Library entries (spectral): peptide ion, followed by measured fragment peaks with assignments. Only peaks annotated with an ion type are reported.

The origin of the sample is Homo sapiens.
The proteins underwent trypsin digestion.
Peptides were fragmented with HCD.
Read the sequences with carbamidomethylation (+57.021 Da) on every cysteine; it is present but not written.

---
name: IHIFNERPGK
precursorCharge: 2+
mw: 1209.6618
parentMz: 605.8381
mass_to_charge: [102.055, 110.072, 120.081, 129.102, 130.086, 147.113, 204.135, 223.156, 251.150, 301.187, 364.234, 457.291, 547.263, 549.297, 586.331, 700.377, 829.428, 830.423, 847.442, 942.515, 943.502, 960.526]
rel: [0.013, 0.302, 0.042, 0.173, 0.090, 0.155, 0.023, 0.292, 1.000, 0.055, 0.311, 0.038, 0.027, 0.484, 0.033, 0.106, 0.012, 0.044, 0.573, 0.020, 0.046, 0.744]
assignment: ["E immonium", "H immonium", "F immonium", "y1-H2O", "y1-NH3", "y1", "y2", "a2", "b2", "y3", "b3", "y4", "int FNER", "y9++", "y5", "y6", "y7-H2O", "y7-NH3", "y7", "y8-H2O", "y8-NH3", "y8"]
Probability: 0.99

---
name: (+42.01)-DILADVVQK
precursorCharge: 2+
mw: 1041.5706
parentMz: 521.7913
mass_to_charge: [129.102, 130.049, 130.085, 147.113, 200.139, 228.133, 243.134, 253.118, 257.161, 258.143, 271.129, 275.172, 286.139, 300.156, 314.173, 374.238, 384.214, 385.208, 399.223, 473.303, 588.334, 659.372, 772.455]
rel: [0.113, 0.070, 0.045, 0.077, 0.031, 0.052, 1.000, 0.020, 0.041, 0.086, 0.245, 0.145, 0.062, 0.057, 0.035, 0.084, 0.036, 0.062, 0.068, 0.085, 0.107, 0.413, 0.570]
assignment: ["y1-H2O", "a1", "y1-NH3", "y1", "int VQ-CO", "int VQ", "a2", "b2-H2O", "y2-H2O", "y2-NH3", "b2", "y2", "int ADV", "int LAD", "int DVV", "y3", "b3", "int ADVV", "int LADV", "y4", "y5", "y6", "y7"]
Probability: 0.99